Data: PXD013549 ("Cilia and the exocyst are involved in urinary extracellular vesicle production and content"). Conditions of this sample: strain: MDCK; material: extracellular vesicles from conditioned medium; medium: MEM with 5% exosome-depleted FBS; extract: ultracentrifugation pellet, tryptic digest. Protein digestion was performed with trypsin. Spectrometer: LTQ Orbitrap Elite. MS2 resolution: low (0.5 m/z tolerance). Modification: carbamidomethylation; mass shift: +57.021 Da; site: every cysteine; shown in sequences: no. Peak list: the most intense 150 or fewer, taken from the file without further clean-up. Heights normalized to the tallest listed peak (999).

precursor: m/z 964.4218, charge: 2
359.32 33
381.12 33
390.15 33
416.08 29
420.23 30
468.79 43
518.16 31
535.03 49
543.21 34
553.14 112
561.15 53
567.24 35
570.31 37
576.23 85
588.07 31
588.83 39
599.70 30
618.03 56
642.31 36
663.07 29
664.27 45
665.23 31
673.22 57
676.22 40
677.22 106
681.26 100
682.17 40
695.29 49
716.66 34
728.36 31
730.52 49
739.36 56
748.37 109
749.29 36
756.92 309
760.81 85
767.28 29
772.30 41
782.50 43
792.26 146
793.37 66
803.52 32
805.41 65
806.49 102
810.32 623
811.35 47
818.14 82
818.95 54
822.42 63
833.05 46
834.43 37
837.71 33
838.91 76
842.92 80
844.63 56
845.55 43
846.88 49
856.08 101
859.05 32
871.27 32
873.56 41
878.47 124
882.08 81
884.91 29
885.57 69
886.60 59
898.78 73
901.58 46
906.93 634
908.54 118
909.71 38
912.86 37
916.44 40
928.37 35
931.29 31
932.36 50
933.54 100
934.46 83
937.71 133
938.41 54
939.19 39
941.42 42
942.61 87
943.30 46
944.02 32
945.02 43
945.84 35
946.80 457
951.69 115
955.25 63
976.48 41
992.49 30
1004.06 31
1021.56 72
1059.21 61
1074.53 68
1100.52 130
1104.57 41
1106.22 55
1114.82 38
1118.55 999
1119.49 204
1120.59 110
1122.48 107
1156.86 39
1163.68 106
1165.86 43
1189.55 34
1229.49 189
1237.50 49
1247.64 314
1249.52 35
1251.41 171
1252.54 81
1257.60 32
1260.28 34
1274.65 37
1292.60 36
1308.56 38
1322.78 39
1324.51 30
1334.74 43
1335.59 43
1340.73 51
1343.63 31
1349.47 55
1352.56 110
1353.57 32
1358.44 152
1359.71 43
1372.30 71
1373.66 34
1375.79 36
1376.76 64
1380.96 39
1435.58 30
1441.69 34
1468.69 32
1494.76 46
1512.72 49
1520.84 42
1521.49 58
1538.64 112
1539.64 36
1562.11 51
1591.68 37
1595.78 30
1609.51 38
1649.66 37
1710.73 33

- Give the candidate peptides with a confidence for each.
  DGAGDHQEPSQETGEATAK
Certainty: secure, 99%

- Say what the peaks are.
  [(1118.55, "y11"), (906.93, "y18++"), (810.32, "b8"), (1247.64, "y12"), (756.92, "y14++"), (1119.49, "y11 M+1"), (1229.49, "y12-H2O"), (1251.41, "b12"), (792.26, "b8-H2O"), (1100.52, "y11-H2O"), (878.47, "y17++"), (553.14, "b6"), (1538.64, "b15"), (1352.56, "b13"), (1122.48, "b11"), (677.22, "y7"), (806.49, "y8"), (856.08, "b17++"), (681.26, "b7"), (576.23, "y6"), (934.46, "y9"), (1252.54, "b12 M+1"), (1021.56, "y10"), (1512.72, "y14"), (811.35, "b8 M+1"), (1494.76, "y14-H2O"), (664.27, "b7-NH3"), (976.48, "b10-H2O"), (682.17, "b7 M+1"), (916.44, "y9-H2O"), (1591.68, "b16-H2O"), (1539.64, "b15 M+1"), (1710.73, "b17"), (1353.57, "b13 M+1"), (416.08, "b5")]